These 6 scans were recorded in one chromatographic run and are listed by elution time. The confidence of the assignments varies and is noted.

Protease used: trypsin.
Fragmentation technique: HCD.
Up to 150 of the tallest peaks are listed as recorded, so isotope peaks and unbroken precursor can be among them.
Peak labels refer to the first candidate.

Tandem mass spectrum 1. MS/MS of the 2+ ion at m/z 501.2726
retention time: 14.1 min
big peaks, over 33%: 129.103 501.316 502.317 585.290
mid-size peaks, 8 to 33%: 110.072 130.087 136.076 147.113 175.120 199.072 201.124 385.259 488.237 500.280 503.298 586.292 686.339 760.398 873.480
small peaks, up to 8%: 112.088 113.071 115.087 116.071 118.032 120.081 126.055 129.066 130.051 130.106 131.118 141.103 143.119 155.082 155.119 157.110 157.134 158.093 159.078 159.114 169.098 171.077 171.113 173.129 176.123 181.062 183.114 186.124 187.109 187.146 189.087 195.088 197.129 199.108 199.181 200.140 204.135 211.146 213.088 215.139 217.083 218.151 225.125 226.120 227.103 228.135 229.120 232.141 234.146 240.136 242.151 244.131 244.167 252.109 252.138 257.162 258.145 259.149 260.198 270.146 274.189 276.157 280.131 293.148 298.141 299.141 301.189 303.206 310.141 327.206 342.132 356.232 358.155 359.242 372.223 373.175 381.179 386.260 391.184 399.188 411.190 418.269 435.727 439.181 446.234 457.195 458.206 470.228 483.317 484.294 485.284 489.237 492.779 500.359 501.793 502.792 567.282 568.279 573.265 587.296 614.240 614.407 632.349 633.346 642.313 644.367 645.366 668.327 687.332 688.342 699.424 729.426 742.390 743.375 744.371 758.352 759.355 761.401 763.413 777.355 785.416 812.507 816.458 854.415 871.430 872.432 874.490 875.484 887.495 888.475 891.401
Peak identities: no assignments
Peptide: none found

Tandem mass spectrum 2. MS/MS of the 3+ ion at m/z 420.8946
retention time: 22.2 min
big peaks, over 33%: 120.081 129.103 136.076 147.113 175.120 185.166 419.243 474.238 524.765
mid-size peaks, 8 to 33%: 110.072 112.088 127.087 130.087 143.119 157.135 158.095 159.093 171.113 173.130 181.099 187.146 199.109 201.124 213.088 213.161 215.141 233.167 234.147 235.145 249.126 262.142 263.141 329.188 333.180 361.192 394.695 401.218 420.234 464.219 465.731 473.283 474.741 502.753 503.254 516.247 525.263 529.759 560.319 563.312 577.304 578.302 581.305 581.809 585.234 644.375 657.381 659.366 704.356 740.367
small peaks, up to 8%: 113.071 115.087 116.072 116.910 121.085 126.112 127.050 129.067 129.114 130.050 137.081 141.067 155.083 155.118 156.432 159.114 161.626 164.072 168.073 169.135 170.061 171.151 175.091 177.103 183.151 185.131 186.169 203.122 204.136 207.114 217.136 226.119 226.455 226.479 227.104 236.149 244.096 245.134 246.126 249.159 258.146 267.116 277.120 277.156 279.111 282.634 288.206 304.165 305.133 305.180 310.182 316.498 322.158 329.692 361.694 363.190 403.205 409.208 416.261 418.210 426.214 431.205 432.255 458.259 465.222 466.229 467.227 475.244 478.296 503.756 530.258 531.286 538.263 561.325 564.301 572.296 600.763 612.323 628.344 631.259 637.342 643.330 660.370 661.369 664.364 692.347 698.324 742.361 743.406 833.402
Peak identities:
175.120 → y1 +R
478.296 → y3 +FR
304.165 → y4²⁺ +E
361.192 → y5²⁺ +N
474.238 → y7²⁺ +PE
316.498 → y7³⁺
524.765 → y8²⁺ +T
581.305 → y9²⁺ +L
213.161 → b2 +VL
158.095 → y1-NH3
704.356 → y5-NH3
833.402 → y6-NH3
465.731 → y7-NH3²⁺
516.247 → y8-NH3²⁺
572.296 → y9-H2O²⁺
185.166 → a2
112.088 → imm. R-NH3
120.081 → imm. F
129.114 → imm. R
121.085 → imm. F isotope
186.169 → a2 isotope
361.694 → y5²⁺ isotope
466.229 → y7-NH3²⁺ isotope
474.741 → y7²⁺ isotope
475.244 → y7²⁺ 2nd isotope
525.263 → y8²⁺ isotope
581.809 → y9²⁺ isotope
Peptide: VLTPENEFRR
Chance of being right: 95%
PTMs: none
Theoretical neutral mass: 1259.6622 Da
Mass error: -0.2 ppm

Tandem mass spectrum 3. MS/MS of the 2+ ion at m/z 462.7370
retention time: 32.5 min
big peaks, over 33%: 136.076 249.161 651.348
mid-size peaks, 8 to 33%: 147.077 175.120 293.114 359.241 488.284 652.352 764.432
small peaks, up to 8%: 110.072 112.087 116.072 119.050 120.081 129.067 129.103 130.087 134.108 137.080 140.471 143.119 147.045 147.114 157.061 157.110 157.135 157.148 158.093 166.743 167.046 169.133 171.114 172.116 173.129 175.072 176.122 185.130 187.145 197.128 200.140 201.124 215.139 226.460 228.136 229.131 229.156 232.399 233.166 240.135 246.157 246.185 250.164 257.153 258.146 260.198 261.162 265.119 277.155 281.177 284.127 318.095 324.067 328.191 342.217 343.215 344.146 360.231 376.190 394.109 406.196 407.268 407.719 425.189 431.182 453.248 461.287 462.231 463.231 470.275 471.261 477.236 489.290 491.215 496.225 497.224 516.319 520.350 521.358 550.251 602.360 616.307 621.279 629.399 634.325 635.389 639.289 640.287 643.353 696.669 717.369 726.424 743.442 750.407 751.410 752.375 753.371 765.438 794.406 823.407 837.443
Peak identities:
147.114 → y1 +K
260.198 → y2 +I
407.268 → y3 +F
520.350 → y4 +I
750.407 → y6 +DD
837.443 → y7 +S
175.072 → b2 +SS
129.103 → y1-H2O
130.087 → y1-NH3
157.061 → b2-H2O
147.077 → a2
120.081 → imm. F
751.410 → y6 isotope
Peptide: SSDDIFIK
Chance of being right: 75%
Other candidates: other, probability 25%

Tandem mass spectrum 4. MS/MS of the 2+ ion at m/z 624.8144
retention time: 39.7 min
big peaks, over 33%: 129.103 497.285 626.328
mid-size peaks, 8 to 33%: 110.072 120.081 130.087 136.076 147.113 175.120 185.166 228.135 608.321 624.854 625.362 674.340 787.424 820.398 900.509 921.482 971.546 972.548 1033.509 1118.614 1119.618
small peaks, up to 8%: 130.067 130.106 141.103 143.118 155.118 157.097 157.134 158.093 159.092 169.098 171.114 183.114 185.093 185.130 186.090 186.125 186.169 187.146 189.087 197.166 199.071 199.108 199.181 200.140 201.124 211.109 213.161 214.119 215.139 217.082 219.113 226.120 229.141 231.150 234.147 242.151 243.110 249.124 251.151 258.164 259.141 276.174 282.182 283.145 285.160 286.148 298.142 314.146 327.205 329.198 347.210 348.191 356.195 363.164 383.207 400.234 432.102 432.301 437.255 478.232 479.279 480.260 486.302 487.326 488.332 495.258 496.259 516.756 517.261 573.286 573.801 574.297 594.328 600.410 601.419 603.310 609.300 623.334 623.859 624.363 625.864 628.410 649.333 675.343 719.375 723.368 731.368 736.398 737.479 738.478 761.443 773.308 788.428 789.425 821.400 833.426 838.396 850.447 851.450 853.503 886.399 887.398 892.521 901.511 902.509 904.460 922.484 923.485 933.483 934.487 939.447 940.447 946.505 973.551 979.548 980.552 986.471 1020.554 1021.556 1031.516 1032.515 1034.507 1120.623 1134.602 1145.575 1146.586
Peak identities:
175.120 → y1 +R
437.255 → y3 +VY
649.333 → y5 +PD
820.398 → y7 +GN
933.483 → y8 +L
217.082 → b2 +DT
158.093 → y1-NH3
199.071 → b2-H2O
298.142 → b3-H2O
189.087 → a2
136.076 → imm. Y
821.400 → y7 isotope
934.487 → y8 isotope
Peptide: DTVLGNPDVYR
Chance of being right: 75%
Other candidates: other, probability 25%

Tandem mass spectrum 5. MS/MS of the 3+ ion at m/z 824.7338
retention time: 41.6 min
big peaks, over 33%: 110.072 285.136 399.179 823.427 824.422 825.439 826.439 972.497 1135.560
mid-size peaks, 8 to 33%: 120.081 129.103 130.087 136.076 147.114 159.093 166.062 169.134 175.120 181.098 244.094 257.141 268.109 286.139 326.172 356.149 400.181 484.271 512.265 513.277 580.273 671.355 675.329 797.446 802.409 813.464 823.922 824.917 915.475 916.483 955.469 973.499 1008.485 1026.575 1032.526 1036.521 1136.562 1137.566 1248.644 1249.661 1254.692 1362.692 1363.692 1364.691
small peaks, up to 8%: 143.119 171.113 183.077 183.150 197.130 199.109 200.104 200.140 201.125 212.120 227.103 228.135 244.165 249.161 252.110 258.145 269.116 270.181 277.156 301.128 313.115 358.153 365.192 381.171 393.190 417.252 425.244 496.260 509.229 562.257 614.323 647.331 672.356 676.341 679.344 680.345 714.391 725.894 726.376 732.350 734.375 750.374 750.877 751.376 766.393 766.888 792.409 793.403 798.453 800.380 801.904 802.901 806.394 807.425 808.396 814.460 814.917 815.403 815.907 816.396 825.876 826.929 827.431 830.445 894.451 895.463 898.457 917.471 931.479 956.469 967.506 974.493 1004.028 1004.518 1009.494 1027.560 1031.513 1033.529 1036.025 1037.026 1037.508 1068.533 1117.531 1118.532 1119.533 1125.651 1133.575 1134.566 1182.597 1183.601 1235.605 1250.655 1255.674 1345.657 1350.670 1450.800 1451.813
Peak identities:
175.120 → y1 +R
766.393 → y6
894.451 → y8 +GA
1031.513 → y9 +H
801.904 → y15²⁺
1036.025 → y19²⁺
244.094 → b3 +AGD
793.403 → y15-NH3²⁺
1004.028 → y19-CH4SO²⁺
313.115 → b4-H2O
110.072 → imm. H
136.076 → imm. Y
802.409 → y15²⁺ isotope
1032.526 → y9 isotope
1033.529 → y9 2nd isotope
1036.521 → y19²⁺ isotope
1037.026 → y19²⁺ 2nd isotope
Peptide: AGDSAPEELATATQVHGAYM[Oxidation]PIAR
Chance of being right: 80%
Other candidates: other, probability 20%

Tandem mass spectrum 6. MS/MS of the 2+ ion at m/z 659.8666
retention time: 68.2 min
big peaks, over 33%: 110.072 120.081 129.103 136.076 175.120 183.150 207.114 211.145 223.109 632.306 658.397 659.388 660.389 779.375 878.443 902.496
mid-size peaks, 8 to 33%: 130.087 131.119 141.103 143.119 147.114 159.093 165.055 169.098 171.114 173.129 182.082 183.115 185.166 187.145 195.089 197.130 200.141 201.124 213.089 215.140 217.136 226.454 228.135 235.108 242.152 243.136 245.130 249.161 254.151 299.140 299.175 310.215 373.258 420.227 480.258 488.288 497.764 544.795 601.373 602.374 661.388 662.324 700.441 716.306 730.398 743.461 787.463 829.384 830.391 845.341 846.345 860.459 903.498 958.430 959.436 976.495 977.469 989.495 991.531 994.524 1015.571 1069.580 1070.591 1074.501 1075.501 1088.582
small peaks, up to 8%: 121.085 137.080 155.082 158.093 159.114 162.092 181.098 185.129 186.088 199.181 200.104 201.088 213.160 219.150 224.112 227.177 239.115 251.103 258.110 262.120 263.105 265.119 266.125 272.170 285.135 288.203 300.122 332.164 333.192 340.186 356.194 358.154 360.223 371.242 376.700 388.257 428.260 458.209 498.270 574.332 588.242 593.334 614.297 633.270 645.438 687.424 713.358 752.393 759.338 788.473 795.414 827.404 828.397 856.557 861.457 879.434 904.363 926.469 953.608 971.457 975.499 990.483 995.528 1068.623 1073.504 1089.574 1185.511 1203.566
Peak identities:
147.114 → y1 +K
388.257 → y3 +QL
743.461 → y6 +ELI
856.557 → y7 +L
953.608 → y8 +P
1068.623 → y9 +D
251.103 → b2 +SY
129.103 → y1-H2O
130.087 → y1-NH3
223.109 → a2
136.076 → imm. Y
137.080 → imm. Y isotope
224.112 → a2 isotope
Peptide: SYDPLELIQLK
Chance of being right: 55%
Other candidates: other, probability 45%